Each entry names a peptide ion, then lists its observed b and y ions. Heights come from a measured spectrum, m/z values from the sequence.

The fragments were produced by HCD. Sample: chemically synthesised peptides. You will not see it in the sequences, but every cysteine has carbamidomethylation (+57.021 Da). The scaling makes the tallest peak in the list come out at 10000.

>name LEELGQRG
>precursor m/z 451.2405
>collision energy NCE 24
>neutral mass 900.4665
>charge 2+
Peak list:
232.14: 300 y2+; 243.13: 6699 b2+; 265.66: 200 y5++; 330.18: 200 y6++
360.20: 400 y3+; 372.18: 2700 b3+; 394.70: 300 y7++; 413.72: 300 b7++
417.22: 4900 y4+; 485.26: 500 b4+; 530.30: 3301 y5+; 659.35: 10000 y6+
788.39: 2300 y7+

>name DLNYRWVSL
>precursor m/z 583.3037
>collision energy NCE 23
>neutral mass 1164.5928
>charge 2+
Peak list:
132.10: 1400 y1+; 219.13: 8301 y2+; 229.12: 1899 b2+; 318.20: 300 y3+
343.16: 900 b3+; 424.71: 500 b6++; 469.25: 700 y7++; 474.24: 500 b7++
504.28: 300 y4+; 506.22: 200 b4+; 517.76: 1500 b8++; 525.79: 100 y8++
660.38: 1200 y5+; 662.33: 900 b5+; 823.45: 1899 y6+; 848.40: 1801 b6+
937.49: 4800 y7+; 947.47: 10000 b7+; 1034.51: 2100 b8+

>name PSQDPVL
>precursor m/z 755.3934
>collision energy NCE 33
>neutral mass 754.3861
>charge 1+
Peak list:
185.09: 1200 b2+; 231.17: 300 y2+; 313.15: 1200 b3+; 328.22: 3301 y3+
428.18: 10000 b4+; 443.25: 800 y4+; 525.23: 1100 b5+; 571.31: 100 y5+
624.30: 1200 b6+

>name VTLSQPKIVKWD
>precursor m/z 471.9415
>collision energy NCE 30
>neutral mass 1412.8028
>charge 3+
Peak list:
134.04: 800 y1+; 201.12: 4700 b2+; 320.12: 4900 y2+; 443.26: 2200 y7++
448.22: 2400 y3+; 507.29: 500 y8++; 547.29: 1100 y4+; 550.81: 5498 y9++
607.35: 10000 y10++; 657.87: 9600 y11++; 660.37: 700 y5+; 788.47: 500 y6+
867.53: 1600 b8+; 885.52: 5601 y7+; 1100.61: 1100 y9+

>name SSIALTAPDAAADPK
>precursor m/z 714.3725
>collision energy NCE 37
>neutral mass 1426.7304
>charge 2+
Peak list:
147.11: 800 y1+; 175.07: 1100 b2+; 244.17: 10000 y2+; 288.16: 5298 b3+
359.19: 4800 y3+; 392.70: 200 y8++; 430.23: 800 y4+; 472.28: 300 b5+
501.27: 900 y5+; 572.30: 1700 y6+; 687.33: 300 y7+; 784.38: 3799 y8+
855.42: 1600 y9+; 956.47: 2200 y10+; 1069.55: 600 y11+; 1140.59: 400 y12+

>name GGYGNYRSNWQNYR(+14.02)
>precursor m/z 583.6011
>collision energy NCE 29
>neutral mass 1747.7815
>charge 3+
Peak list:
115.05: 100 b2+; 189.13: 400 y1+; 278.11: 200 b3+; 352.20: 100 y2+
466.24: 1000 y3+; 569.28: 600 y8++; 594.30: 1100 y4+; 650.81: 1400 y9++
707.83: 2000 y10++; 736.34: 10000 y11++; 780.38: 400 y5+; 817.88: 1400 y12++
855.37: 200 b8+; 969.42: 200 b9+; 981.45: 300 y7+